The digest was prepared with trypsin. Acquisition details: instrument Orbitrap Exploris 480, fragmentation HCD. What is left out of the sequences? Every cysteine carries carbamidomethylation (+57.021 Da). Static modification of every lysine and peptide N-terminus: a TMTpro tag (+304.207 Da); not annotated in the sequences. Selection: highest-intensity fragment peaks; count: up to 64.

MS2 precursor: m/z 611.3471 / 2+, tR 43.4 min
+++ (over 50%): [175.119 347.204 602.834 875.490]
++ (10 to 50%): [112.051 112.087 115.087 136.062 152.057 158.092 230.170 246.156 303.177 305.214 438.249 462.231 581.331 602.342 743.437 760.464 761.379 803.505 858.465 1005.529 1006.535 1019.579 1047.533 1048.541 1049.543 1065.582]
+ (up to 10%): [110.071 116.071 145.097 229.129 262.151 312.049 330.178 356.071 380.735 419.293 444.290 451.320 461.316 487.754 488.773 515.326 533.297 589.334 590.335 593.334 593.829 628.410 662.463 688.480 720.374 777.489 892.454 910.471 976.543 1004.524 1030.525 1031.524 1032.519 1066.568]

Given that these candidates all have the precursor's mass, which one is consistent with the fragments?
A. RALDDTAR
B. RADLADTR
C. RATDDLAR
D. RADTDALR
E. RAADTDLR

Select A (RALDDTAR). How many b and y ions match? 12 for A, 6 for B, 6 for C, 3 for D and 3 for E.

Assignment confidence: 99%
Peak assignments:
m/z 112.087: imm. R-NH3
m/z 158.092: y1-NH3
m/z 175.119: y1
m/z 229.129: y2-NH3
m/z 246.156: y2
m/z 305.214: cleaved tag
m/z 330.178: y3-NH3
m/z 347.204: y3
m/z 380.735: b4++
m/z 438.249: b5++
m/z 461.316: b1
m/z 462.231: y4
m/z 488.773: b6++
m/z 515.326: b2-NH3
m/z 602.342: precursor-H2O++
m/z 602.834: precursor-NH3++
m/z 628.410: b3-NH3
m/z 743.437: b4-NH3
m/z 760.464: b4
m/z 761.379: y7
m/z 858.465: b5-NH3
m/z 875.490: b5
m/z 976.543: b6